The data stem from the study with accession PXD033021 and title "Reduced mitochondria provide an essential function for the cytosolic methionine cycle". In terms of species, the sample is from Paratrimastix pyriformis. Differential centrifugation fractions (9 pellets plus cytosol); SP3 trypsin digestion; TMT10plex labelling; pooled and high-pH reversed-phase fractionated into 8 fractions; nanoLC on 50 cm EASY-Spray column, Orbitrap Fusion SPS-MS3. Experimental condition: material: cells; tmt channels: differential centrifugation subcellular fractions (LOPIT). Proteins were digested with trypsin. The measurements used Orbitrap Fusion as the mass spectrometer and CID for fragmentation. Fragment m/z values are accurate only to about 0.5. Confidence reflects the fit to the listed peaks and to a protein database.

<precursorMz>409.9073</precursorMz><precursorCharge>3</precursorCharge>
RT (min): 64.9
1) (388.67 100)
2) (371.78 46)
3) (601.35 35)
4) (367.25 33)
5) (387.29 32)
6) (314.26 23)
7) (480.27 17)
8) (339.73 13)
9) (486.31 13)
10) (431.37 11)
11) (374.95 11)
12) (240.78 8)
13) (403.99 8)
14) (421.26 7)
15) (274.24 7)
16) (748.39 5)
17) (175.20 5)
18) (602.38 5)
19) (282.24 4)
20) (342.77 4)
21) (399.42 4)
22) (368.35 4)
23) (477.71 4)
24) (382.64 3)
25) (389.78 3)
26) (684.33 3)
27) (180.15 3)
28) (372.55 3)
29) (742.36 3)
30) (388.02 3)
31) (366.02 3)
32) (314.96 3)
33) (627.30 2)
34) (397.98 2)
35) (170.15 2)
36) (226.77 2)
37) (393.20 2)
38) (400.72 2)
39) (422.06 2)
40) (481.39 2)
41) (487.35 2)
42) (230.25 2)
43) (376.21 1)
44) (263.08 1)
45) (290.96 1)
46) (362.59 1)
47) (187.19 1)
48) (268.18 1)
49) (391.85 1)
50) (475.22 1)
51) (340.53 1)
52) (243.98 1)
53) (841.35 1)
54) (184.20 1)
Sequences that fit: {"[TMT6plex]-HLM[Oxidation]DVLVR": 0.99}
Calculated monoisotopic mass: 1226.7008 Da; Error: -0.6 ppm; Intensity explained: 59%; Bonds covered: 7 of 7; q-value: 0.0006; Protein match: V-type proton ATPase subunit C (PAPYR_2569, A0ABQ8USQ3); Protein positions: 322-329; Observed mass: 1226.700 Da
Peak annotations: 175.20 y1 | 240.78 b2(2+) | 274.24 y2 | 314.26 b3(2+) | 367.25 b1 | 368.35 b1 isotope | 371.78 b4(2+) | 374.95 y6(2+) | 387.29 y3 | 421.26 b5(2+) | 431.37 y7(2+) | 477.71 b6(2+) | 480.27 b2 | 481.39 b2 isotope | 486.31 y4 | 487.35 y4 isotope | 601.35 y5 | 602.38 y5 isotope | 742.36 b4 | 748.39 y6